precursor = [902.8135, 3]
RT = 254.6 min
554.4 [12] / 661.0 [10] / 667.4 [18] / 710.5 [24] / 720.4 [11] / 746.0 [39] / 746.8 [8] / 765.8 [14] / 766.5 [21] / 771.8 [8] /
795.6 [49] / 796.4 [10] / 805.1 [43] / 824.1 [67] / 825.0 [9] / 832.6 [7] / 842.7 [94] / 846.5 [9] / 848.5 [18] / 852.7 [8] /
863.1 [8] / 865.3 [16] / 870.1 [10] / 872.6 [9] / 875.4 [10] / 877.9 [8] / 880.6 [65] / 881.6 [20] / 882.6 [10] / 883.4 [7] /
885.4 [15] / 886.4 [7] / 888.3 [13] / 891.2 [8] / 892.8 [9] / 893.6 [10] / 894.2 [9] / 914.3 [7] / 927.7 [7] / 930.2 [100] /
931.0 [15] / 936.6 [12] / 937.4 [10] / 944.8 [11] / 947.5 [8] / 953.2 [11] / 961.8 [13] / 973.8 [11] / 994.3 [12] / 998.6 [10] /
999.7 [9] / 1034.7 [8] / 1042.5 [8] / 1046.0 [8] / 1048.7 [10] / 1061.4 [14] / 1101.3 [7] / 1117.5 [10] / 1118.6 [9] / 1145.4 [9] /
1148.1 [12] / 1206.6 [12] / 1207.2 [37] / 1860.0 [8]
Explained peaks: 720.4 = y(7), 848.5 = y(8), 947.5 = y(9), 1117.5 = y(11), 661.0 = b(10)^2+, 710.5 = b(11)^2+, 746.0 = b(12)^2+, 795.6 = b(13)^2+, 824.1 = b(14)^2+, 880.6 = b(15)^2+, 930.2 = b(16)^2+, 994.3 = b(17)^2+, 1206.6 = b(22)^2+, 1148.1 = b(21)-H2O^2+, 1042.5 = b(18)^2+ or y(10)-H2O, 1118.6 = y(11) isotope
Suggested sequence: [TMT6plex]-EC[Carbamidomethyl]VGFGALQEVAVGLVQPASAVLY
Estimated probability: 0.60
Alternatives: nothing close

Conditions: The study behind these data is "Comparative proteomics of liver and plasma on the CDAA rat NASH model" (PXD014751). Taxon: Rattus norvegicus. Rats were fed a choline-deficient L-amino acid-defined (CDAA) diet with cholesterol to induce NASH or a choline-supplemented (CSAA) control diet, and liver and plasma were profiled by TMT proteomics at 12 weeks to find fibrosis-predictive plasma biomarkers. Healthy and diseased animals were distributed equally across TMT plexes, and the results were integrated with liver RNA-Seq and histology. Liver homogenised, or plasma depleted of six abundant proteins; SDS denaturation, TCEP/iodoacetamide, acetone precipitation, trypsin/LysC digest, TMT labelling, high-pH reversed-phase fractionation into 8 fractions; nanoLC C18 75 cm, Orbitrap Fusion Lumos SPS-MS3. Protease used: trypsin. Run on Orbitrap Fusion Lumos, fragmented with CID. Expect fragment mass errors of up to 0.5 m/z.